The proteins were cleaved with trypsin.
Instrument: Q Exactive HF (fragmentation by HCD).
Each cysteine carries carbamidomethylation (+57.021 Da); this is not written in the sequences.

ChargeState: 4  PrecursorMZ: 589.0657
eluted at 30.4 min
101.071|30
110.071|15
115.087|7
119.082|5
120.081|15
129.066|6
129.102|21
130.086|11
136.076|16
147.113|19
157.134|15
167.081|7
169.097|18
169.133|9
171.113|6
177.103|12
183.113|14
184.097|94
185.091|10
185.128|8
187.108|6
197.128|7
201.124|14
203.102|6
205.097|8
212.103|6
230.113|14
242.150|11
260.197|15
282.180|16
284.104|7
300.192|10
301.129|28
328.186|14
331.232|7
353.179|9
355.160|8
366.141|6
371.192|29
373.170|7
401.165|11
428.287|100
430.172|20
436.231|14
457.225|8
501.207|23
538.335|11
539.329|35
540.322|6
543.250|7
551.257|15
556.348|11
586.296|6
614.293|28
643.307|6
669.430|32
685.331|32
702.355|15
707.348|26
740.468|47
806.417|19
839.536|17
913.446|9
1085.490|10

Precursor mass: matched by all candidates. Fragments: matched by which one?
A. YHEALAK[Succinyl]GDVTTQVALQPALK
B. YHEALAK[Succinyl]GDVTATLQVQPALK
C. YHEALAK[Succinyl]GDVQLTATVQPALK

Final answer: A, YHEALAK[Succinyl]GDVTTQVALQPALK. Matched b and y fragment ions: 18 for A, 15 for B and 14 for C.

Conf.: firm, 99%
Fragment matches: Imm-Q (101.071), Imm-H (110.071), y1-18 (129.102), y1-17 (130.086), Imm-Y (136.076), y1 (147.113), AL-28 internal (157.134), PA internal (169.097), VA internal (171.113), VT-18 internal (183.113), TT-18 internal (185.091), AL internal (185.128), VT internal (201.124), TT internal (203.102), TQ-18 internal (212.103), TQ internal (230.113), LQ internal (242.150), y2 (260.197), PAL internal (282.180), b2 (301.129), y3 (331.232), GDVT internal (373.170), K[Succinyl]GD internal (401.165), y4 (428.287), b3 (430.172), b7^2+ (457.225), b4 (501.207), b9^2+ (543.250), y5 (556.348), a5 (586.296), b5 (614.293), b11^2+ (643.307), y6 (669.430), b6 (685.331), y7 (740.468), y8 (839.536), b7 (913.446), b9 (1085.490)